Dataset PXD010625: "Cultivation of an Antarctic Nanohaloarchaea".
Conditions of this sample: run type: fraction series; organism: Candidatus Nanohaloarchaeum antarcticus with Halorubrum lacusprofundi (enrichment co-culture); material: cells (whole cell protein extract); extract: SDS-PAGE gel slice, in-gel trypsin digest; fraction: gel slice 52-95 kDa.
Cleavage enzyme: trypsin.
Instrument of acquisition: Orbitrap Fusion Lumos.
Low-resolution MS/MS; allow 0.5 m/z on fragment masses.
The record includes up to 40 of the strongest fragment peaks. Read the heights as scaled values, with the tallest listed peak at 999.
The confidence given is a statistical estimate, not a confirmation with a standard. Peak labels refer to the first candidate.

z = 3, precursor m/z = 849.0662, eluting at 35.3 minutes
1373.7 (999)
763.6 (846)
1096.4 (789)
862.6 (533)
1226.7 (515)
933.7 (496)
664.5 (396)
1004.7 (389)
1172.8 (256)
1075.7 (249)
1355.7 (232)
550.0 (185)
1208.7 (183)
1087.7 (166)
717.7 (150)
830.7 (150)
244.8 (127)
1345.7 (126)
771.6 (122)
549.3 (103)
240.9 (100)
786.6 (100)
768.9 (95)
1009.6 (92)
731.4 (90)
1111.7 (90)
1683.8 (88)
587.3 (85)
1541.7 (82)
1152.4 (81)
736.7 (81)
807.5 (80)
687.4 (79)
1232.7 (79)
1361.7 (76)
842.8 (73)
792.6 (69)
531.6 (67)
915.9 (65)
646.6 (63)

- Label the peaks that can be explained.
  - y5, 549.3
- y6 +D, 664.5
- y7 +V, 763.6
- y8 +V, 862.6
- y9 +A, 933.7
- y10 +A, 1004.7
- y11 +A, 1075.7
- y12 +P, 1172.8
- y12^2, 587.3
- b7, 786.6
- b10 +PEV, 1111.7
- b11 +D, 1226.7
- b12 +F, 1373.7
- b12^2, 687.4
- b14 +PA, 1541.7
- b14^2, 771.6
- b16 +AA, 1683.8
- b16^2, 842.8
- y5-H2O, 531.6
- y6-H2O, 646.6
- b12-H2O, 1355.7
- b11-H2O or y23^2, 1208.7

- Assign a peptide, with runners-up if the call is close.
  {"ESFAVDHPEVDFPAAAVVDSESAR": 0.99}

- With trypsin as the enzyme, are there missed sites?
  No.